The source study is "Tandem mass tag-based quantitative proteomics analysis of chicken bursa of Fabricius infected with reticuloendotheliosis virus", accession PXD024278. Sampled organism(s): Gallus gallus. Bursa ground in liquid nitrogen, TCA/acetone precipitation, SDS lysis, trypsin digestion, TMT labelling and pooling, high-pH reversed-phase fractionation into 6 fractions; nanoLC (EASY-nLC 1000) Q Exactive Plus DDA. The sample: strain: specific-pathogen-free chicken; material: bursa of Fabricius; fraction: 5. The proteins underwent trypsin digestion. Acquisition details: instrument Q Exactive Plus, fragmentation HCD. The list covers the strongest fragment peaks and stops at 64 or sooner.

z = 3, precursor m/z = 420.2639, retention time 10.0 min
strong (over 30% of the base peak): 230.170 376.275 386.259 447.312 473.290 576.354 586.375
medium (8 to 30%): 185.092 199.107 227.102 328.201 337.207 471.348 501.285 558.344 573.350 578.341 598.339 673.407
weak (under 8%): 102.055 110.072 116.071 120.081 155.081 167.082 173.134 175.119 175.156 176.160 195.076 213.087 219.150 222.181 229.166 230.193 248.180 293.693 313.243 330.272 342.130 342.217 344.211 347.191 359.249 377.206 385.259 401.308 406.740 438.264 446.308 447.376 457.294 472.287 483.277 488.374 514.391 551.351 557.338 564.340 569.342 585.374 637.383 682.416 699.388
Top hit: IK[+229.1629]DPEAK[+229.1629] - high, 99%
Modified residues: a TMT 6/10/11-plex tag on K2 and a TMT 6/10/11-plex tag on K7
Monoisotopic mass: 1257.7698 Da
Precursor error: +0.0 ppm
Explained intensity: 72%
Bond coverage: 6 of 6
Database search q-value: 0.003
Neutral mass: 1257.770 Da
Peak labels:
* 102.055 = imm E
* 185.092 = DP-CO internal
* 199.107 = PE-CO internal
* 213.087 = DP internal
* 227.102 = PE internal
* 230.170 = whole tag
* 293.693 = b3^2
* 328.201 = y4-H2O^2
* 337.207 = y4^2
* 342.130 = DPE internal
* 342.217 = b4^2
* 359.249 = y1-NH3
* 376.275 = y1
* 406.740 = b5^2
* 447.312 = y2
* 471.348 = b2
* 473.290 = K[+229.1629]D internal
* 558.344 = y3-H2O
* 564.340 = y6-H2O^2
* 573.350 = y6^2
* 576.354 = y3
* 586.375 = b3
* 673.407 = y4
* 699.388 = K[+229.1629]DPE internal